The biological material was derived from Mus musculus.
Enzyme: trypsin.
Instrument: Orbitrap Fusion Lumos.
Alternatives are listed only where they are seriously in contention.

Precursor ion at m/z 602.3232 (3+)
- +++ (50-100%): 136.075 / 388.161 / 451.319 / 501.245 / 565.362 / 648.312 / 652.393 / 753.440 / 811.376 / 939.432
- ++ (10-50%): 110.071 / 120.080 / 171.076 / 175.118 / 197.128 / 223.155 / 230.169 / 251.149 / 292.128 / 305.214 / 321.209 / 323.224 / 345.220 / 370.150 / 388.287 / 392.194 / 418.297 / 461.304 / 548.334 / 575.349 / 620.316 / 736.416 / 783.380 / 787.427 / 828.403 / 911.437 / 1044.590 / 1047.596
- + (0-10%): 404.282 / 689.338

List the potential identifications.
{"SYHIFYQITSNK(tmtpro)": "secure"}

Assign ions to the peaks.
  110.07 immonium H
  120.08 immonium F
  136.08 immonium Y
  223.16 int HI-CO
  251.15 int HI
  292.13 int YQ
  305.21 tag ion
  370.15 b3-H2O
  388.16 b3
  451.32 y1
  501.25 b4
  548.33 y2-NH3
  565.36 y2
  620.32 a5
  648.31 b5
  652.39 y3
  736.42 y4-NH3
  753.44 y4
  783.38 a6
  811.38 b6
  911.44 a7
  939.43 b7

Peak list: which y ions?
y1, y2, y3 and y4.